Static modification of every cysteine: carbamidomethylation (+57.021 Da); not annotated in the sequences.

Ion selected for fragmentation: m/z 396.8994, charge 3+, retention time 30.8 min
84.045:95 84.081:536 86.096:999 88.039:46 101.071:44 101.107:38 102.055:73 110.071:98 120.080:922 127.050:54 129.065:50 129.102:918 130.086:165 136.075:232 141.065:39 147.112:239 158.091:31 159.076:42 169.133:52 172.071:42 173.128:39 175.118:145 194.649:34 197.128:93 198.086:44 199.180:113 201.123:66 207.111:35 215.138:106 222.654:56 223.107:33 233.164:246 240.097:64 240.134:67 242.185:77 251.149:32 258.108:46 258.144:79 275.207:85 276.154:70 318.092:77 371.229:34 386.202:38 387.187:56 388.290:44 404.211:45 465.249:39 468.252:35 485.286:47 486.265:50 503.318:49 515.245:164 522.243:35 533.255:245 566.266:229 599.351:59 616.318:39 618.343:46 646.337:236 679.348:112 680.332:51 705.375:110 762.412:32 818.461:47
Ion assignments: imm(E-H2O) 84.045, imm(K-NH3) 84.081, imm(L/I) 86.096, imm(D) 88.039, imm(K) 101.107, imm(E) 102.055, y1-H2O 129.102, y1-NH3 130.086, y1 147.112, y3^2+ 194.649, b2 242.185, y2 275.207, int SDD 318.092, b3 371.229, y3 388.290, y8-H2O^2+ 465.249, y4 503.318, y5 618.343, y6 705.375, y7 818.461
Match: LKELSDDLKK [very high]
PTMs: none | Elemental formula: C52H93N13O18 | Precursor mass error: +0.2 ppm | Cleavages seen: 8 of 9 | From protein: LRRC16 (MEDL_34273, A0A8S3SGV3) | Residues: 694-703 | Organism: Mytilus edulis | Measured neutral mass: 1187.676 Da

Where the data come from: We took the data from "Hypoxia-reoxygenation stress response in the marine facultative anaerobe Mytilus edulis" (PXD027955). The sample under study is from Mytilus edulis. The sample: material: digestive gland mitochondria; extract: phosphoprotein enrichment; treatment: normoxic control. For digestion, trypsin was used. Data were collected on Q Exactive.